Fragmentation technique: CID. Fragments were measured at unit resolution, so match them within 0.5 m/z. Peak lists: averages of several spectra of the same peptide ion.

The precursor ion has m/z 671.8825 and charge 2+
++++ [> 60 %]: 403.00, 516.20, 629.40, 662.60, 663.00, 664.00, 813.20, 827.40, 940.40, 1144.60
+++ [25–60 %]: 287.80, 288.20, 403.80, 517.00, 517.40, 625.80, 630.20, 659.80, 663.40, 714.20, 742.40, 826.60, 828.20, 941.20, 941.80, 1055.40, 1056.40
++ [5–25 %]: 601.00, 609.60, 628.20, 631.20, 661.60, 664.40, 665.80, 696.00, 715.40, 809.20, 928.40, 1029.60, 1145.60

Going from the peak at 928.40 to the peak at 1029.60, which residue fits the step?
With a residue mass of 101.05, threonine (T) matches the gap of 101.20.

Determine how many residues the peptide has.
The peptide has 12 residues.

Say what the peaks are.
288.20,y2
403.00,y3
516.20,y4
629.40,y5
742.40,y6
813.20,y7
928.40,y8
1029.60,y9
1144.60,y10
601.00,b6
714.20,b7
827.40,b8
940.40,b9
1055.40,b10
809.20,b8-18
663.00,precursor-18(2+)
1145.60,y10 13C

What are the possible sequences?
VVDTDALIIDLR
Reliability: very high, 99%
Next best: none found

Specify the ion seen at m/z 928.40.
That's y8 at m/z 928.40, in other words the last 8 residues (DALIIDLR), charge 1+.